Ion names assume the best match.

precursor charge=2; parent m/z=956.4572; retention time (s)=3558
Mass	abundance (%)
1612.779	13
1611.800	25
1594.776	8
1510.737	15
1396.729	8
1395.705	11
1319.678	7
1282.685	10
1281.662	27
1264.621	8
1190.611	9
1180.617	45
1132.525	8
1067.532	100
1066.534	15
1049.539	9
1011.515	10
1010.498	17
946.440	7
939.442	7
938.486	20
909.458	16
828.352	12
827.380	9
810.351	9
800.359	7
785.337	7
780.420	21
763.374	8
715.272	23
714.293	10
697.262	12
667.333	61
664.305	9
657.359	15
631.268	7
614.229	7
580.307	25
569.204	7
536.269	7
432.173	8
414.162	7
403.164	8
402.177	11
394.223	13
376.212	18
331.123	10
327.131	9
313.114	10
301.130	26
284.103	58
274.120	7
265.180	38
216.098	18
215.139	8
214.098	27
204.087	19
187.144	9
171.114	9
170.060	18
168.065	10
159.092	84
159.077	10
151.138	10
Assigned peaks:
- 151.138: y(1) +K[Label:2H(4)]
- 265.180: y(2) +N
- 394.223: y(3) +E
- 580.307: y(4) +W
- 667.333: y(5) +S
- 780.420: y(6) +I
- 909.458: y(7) +E
- 1010.498: y(8) +T
- 1067.532: y(9) +G
- 1180.617: y(10) +L
- 1281.662: y(11) +T
- 1395.705: y(12) +N
- 1510.737: y(13) +D
- 1611.800: y(14) +T
- 301.130: b(2) +WN
- 402.177: b(3) +T
- 376.212: y(3)-18
- 1264.621: y(11)-17
- 1594.776: y(14)-17
- 284.103: b(2)-17
- 614.229: b(5)-17
- 714.293: b(6)-18
- 715.272: b(6)-17
- 827.380: b(7)-18
- 828.352: b(7)-17
- 159.077: GT internal
- 171.114: LG internal
- 187.144: TL-28 internal
- 215.139: TL internal
- 216.098: NT internal
- 274.120: SW internal
- 313.114: NTD-18 internal
- 331.123: NTD internal
- 403.164: SWE internal
- 432.173: TDNT internal
- 159.092: Imm-W
Match: WNTDNTLGTEISWENK[Label:2H(4)]
Confidence: 0.99
Formula: C83H118[2H]4N22O30
Precursor error: +2.6 ppm
Explained intensity: 72%
Bond coverage: 14 of 15
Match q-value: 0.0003
Protein: Non-selective voltage-gated ion channel VDAC3 (VDAC3, Q9Y277)
Position in protein: 75-90
Species: Homo sapiens

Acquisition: Sample species: Homo sapiens. SILAC HAP1 lysates (RIPA, 500 mM NaCl, sonication) pooled 1:1:1, acetone precipitated, trypsin digested; diGly antibody or TiO2 enrichment, SCX fractionation, StageTips; nanoLC C18 55 cm, DDA top15 HCD on Orbitrap. Recorded for this sample: strain: HAP1; material: cells; dose: 5 µM; time: 4 hours; extract: diGly (ubiquitin remnant) peptide enrichment. Proteolytic enzyme: trypsin. Tandem mass spectra were obtained on Q Exactive Plus by means of HCD fragmentation.